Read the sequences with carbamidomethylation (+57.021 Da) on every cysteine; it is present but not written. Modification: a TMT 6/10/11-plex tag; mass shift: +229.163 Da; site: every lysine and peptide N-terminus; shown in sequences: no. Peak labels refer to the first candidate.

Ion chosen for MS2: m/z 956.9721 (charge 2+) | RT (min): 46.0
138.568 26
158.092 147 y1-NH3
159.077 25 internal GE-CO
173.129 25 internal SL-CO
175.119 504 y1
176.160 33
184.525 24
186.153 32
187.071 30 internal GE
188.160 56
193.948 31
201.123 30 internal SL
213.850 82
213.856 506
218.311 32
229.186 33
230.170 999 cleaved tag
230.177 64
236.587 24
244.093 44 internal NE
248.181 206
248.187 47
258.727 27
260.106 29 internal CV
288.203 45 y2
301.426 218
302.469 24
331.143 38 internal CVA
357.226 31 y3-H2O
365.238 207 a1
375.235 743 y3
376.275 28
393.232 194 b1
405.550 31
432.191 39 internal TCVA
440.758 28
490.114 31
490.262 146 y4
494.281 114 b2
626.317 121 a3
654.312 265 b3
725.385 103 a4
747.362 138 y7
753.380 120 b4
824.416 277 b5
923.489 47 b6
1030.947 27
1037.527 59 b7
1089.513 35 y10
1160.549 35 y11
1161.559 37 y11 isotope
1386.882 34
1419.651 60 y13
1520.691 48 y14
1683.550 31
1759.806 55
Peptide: YTCVAVNEAGEDSLR
Conf.: 0.99
Molecular formula: C77[13C]4H130N21[15N]O29S; Precursor error: +5.1 ppm; Intensity explained: 73%; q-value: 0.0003; Protein: Hemicentin-1 (Hmcn1, D3YXG0); Protein positions: 2845-2859; Residues the ladder does not order: A9-E11

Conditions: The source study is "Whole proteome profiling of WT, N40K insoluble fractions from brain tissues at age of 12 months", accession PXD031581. The sample was obtained from Mus musculus. Experimental condition: run type: fraction series; material: hippocampus; time: 12 months of age; extract: RIPA-insoluble fraction (8 M urea, 2% SDS); tmt mix: wild type and N40K transgenic; fraction: 29. Enzyme used for proteolysis: trypsin. For these measurements the instrument was Q Exactive HF and fragmentation was done by HCD.